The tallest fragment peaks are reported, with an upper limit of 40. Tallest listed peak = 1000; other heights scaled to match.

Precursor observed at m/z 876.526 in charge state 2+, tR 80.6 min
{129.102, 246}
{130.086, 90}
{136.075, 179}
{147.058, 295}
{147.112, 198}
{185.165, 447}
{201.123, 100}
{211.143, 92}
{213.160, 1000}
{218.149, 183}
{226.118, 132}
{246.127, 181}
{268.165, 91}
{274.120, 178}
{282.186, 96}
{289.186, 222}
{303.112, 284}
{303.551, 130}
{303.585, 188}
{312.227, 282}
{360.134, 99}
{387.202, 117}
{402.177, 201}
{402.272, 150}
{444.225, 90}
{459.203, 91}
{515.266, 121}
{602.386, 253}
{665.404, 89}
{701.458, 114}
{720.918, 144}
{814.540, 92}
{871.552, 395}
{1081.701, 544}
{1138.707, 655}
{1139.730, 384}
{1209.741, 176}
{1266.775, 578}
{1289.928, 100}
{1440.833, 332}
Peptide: VLVC[+71.0371]GAGPIGLVSLLAAK
Probability correct: 99%
Other candidates: n/a
Chemical formula: C80H142N20O21S; Theoretical neutral mass: 1751.0379 Da; Explained intensity: 82%; Precursor neutral mass: 1751.037 Da; Stretches of unproven order: V1-L2, P8-I9, S13-L14
Fragment ions:
b2 213.160
y12 1138.707
y14 1266.775
y11 1081.701
a2 185.165
y9 871.552
y15 1440.833
int. C[+71.0371]GA 303.112
b3 312.227
y6 602.386
y1-H2O 129.102
y3 289.186
int. VC[+71.0371]GA 402.177
y1 147.112
y2 218.149
int. VC[+71.0371]-CO 246.127
int. VC[+71.0371] 274.120
y13 1209.741
y4 402.272
y15++ 720.918
int. AGP 226.118
int. LVC[+71.0371] 387.202
y7 701.458
y2-NH3 201.123
int. C[+71.0371]GAG 360.134
int. PI 211.143
y8 814.540
int. GPI 268.165
int. LVC[+71.0371]G 444.225
y1-NH3 130.086

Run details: Derived from Bos taurus. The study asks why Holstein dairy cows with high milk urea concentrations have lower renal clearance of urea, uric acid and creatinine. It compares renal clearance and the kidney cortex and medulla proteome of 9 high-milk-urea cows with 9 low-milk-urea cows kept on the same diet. Sample details: strain: German Holstein; material: kidney cortex and medulla; medium: total mixed ration, 15% crude protein. Cleavage enzyme: trypsin. What were the spectra measured on? Q Exactive HF.